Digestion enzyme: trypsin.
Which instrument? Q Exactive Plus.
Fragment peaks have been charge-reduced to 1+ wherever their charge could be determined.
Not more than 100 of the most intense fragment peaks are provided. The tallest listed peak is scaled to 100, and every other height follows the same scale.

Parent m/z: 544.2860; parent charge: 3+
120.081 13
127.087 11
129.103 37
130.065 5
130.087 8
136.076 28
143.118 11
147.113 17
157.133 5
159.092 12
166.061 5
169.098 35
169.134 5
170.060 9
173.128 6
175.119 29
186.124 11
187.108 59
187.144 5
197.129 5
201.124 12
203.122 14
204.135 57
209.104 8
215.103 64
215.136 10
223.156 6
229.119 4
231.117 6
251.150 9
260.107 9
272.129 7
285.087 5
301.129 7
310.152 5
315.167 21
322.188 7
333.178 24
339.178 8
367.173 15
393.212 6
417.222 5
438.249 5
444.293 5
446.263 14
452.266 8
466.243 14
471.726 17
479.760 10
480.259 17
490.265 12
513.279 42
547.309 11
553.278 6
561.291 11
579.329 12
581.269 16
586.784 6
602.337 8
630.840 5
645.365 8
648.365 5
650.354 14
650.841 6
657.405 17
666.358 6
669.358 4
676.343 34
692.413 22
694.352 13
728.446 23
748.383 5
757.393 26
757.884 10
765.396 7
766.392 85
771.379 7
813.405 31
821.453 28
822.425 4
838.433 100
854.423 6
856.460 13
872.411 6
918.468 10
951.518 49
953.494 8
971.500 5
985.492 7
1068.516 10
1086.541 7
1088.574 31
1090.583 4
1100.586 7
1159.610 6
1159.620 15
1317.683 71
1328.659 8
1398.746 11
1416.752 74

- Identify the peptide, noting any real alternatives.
  1. VDVGTAHIAGYTLEGK	99%

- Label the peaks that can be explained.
  147.11 y1, 204.14 y2, 333.18 y3, 446.26 y4, 547.31 y5, 838.43 y8, 951.52 y9, 1088.57 y10, 1159.61 y11, 630.84 y12^2, 1317.68 y13, 1416.75 y14, 766.39 y15^2, 215.10 b2, 129.10 y1-H2O, 130.09 y1-NH3, 186.12 y2-H2O, 315.17 y3-H2O, 1398.75 y14-H2O, 757.39 y15-H2O^2, 757.88 y15-NH3^2, 187.11 a2, 209.10 internal AH, 223.16 internal HI-CO, 251.15 internal HI, 310.15 internal TAH, 322.19 internal AHI, 367.17 internal GTAH, 136.08 Imm-Y

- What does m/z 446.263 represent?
  The identity of the m/z 446.263 peak is y4: the last 4 residues (LEGK), charge 1+.

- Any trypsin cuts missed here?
  No missed sites.

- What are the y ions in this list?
  y1, y2, y3, y4, y5, y8, y9, y10, y11, y12, y13, y14 and y15.

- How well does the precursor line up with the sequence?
  The theoretical value, m/z 544.2860, yields a relative error of 0.0 ppm.